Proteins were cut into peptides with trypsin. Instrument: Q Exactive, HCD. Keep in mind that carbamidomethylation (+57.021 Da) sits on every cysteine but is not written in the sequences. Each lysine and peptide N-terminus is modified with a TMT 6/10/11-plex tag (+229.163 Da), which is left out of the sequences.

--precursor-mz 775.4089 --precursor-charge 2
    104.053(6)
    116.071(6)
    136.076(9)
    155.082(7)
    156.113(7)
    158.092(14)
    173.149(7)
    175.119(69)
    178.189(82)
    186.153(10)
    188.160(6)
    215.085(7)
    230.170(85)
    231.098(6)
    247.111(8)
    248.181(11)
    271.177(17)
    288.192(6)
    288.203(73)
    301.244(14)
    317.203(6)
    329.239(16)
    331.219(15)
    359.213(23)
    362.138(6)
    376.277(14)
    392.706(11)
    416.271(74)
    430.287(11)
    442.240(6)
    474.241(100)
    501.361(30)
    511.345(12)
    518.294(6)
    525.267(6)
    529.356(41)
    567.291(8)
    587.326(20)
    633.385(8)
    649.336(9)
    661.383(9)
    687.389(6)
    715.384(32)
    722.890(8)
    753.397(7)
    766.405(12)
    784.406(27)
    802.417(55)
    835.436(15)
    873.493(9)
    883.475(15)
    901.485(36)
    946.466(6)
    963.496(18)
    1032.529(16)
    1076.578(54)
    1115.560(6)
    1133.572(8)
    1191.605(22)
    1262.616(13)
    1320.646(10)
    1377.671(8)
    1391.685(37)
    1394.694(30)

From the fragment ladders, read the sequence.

Charge 2+ and m/z 775.4089 put the neutral mass of the precursor at 1548.803 Da.

y-ion ladder, read starting at the C-terminus, from H2O plus a proton (19.018):
y1 175.119: +156.101 = R
y2 288.203: +113.084 = L/I
y4 518.294: +230.091 = possibly E + T, or M + V (order not shown)
y5 649.336: +131.042 = M
y7 835.436: +186.100 = possibly S + V (order not shown)
y8 963.496: +128.060 = Q
y9 1076.578: +113.082 = L/I
y10 1191.605: +115.027 = D
From the last y ion to the intact peptide (MH+): 358.21 = E with the terminal +229.16

b series from the N-terminal end, starting value H+ (1.007):
b1 359.213: +358.206 = E with the terminal +229.16
b2 474.241: +115.028 = D
b3 587.326: +113.085 = L/I
b4 715.384: +128.058 = Q
b5 802.417: +87.033 = S
b6 901.485: +99.068 = V
b7 1032.529: +131.044 = M
b8 1133.572: +101.043 = T
b9 1262.616: +129.044 = E
MH+ less water exceeds the last b ion by 269.18, corresponding to possibly L/I + R (order not shown)

The match is the peptide EDIQSVMTEIR. Its calculated mass is 1548.802 Da. The mass differences alone cannot distinguish L from I.

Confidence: high, 99%
Fragment annotation:
* 175.119 = y1 +R
* 288.203 = y2 +I
* 518.294 = y4 +TE
* 649.336 = y5 +M
* 835.436 = y7 +SV
* 963.496 = y8 +Q
* 1076.578 = y9 +I
* 1191.605 = y10 +D
* 359.213 = b1 +E
* 474.241 = b2 +D
* 587.326 = b3 +I
* 715.384 = b4 +Q
* 802.417 = b5 +S
* 901.485 = b6 +V
* 1032.529 = b7 +M
* 1133.572 = b8 +T
* 1262.616 = b9 +E
* 158.092 = y1-NH3
* 271.177 = y2-NH3
* 946.466 = y8-NH3
* 784.406 = b5-H2O
* 883.475 = b6-H2O
* 1115.560 = b8-H2O
* 331.219 = a1
* 687.389 = a4
* 873.493 = a6
* 766.405 = prec-H2O^2
* 231.098 = internal TE
* 362.138 = internal MTE
* 104.053 = imm M
* 230.170 = intact tag